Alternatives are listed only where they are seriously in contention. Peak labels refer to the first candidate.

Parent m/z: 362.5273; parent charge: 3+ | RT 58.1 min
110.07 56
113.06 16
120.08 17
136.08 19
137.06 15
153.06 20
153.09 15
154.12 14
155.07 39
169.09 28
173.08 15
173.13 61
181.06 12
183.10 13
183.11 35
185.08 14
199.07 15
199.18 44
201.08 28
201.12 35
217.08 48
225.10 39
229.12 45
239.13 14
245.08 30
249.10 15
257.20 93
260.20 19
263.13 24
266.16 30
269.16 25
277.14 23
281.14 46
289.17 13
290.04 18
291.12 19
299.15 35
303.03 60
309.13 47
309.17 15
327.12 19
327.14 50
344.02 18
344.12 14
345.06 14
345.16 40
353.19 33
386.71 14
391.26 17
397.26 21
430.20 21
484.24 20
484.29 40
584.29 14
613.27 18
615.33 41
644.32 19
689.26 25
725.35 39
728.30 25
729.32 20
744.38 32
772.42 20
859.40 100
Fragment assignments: 260.20 [y2+]; 397.26 [y3+]; 484.29 [y4+]; 615.33 [y5+]; 744.38 [y6+]; 859.40 [y7+]; 430.20 [y7++]; 199.18 [a2+]; 353.19 [internal-SHK]; 484.24 [internal-MSHK]; 110.07 [Imm-H]
Peptide candidates: {"ILDEMSHKL": "99%"}
Modified residues: none; Matched intensity: 23%; Protein match: Dihydroxyacetone phosphate acyltransferase (GNPAT, O15228); Residues: 106-114; Measured neutral mass: 1084.560 Da

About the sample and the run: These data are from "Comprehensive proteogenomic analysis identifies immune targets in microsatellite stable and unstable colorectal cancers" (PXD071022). Organism of origin: Homo sapiens. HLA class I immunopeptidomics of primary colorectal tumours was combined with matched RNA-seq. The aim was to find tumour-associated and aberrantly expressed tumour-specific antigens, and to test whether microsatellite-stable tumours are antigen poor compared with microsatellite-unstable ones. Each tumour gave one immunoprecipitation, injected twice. Conditions of this sample: material: primary tumor tissue (colon); clinical group: colorectal adenocarcinoma; extract: HLA class I peptides (W6/32 immunoprecipitation). The peptides were analyzed without enzymatic digestion. Data were collected on Orbitrap Ascend.